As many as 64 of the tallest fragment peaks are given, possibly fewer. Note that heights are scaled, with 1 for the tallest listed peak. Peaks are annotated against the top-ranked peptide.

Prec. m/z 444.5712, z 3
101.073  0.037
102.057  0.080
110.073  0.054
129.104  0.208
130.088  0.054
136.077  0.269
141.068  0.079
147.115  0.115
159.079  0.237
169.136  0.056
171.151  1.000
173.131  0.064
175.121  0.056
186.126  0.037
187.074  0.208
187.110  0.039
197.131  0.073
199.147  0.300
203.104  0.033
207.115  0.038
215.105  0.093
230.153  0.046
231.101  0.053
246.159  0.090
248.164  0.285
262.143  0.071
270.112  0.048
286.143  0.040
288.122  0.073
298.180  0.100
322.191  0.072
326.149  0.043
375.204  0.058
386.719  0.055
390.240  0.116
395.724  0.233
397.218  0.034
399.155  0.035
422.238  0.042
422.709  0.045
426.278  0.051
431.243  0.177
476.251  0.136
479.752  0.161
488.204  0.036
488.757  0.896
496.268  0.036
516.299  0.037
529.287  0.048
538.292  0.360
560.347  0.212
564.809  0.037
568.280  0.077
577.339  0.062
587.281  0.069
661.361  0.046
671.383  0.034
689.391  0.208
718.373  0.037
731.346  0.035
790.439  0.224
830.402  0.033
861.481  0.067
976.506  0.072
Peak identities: -
First choice: unidentified

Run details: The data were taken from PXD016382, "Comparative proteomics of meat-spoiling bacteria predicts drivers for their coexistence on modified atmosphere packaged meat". Experimental condition: material: bacterial cells; medium: meat simulation medium; time: exponential growth phase. Enzymatic digestion was performed using trypsin. Acquisition: HCD on Q Exactive HF-X.